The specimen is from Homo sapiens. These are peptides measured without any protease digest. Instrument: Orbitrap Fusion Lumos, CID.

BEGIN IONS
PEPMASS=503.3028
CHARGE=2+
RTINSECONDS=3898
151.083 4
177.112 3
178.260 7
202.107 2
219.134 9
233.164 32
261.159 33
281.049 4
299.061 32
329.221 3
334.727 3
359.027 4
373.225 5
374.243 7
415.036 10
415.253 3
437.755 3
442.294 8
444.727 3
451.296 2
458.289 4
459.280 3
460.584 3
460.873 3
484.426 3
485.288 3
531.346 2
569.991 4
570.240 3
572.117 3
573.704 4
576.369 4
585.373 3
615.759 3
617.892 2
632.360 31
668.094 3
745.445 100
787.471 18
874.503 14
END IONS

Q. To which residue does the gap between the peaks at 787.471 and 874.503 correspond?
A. The spacing comes out at 87.032. That corresponds to serine (S), residue mass 87.032.

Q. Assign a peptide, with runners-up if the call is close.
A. FLLGKEVSL (very high, 99%)

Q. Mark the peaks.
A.
y2+ +SL: 219.134
y6+: 632.360
y7+ +L: 745.445
y7++: 373.225
b2+ +FL: 261.159
b3+ +L: 374.243
b7+: 787.471
b8+ +S: 874.503
b8++: 437.755
a2+: 233.164

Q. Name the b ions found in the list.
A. b2, b3, b7 and b8.